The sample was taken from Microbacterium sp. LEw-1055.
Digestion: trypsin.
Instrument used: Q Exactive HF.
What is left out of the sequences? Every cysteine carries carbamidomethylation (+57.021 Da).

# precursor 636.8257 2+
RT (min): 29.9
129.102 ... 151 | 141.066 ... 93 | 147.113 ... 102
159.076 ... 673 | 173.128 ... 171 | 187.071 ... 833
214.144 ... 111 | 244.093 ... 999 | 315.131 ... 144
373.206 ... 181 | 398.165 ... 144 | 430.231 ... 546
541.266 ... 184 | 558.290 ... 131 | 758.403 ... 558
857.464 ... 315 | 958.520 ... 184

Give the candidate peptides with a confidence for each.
{"DAGATVTVQGPEK": "99%"}

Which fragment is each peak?
244.093: b3 | 187.071: b2 | 159.076: a2 | 758.403: y7 | 430.231: y4 | 857.464: y8 | 541.266: y5-17 | 958.520: y9 | 373.206: y3 | 129.102: y1-18 | 398.165: b5-18 | 315.131: b4 | 558.290: y5 | 147.113: y1

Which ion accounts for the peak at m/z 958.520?
m/z 958.520 represents y9, namely the last 9 residues (TVTVQGPEK), charge 1+.

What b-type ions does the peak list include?
b2, b3 and b4.

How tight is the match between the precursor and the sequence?
The error is +0.9 ppm, given a calculated m/z of 636.8251.

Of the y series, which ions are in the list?
y1, y3, y4, y5, y7, y8 and y9.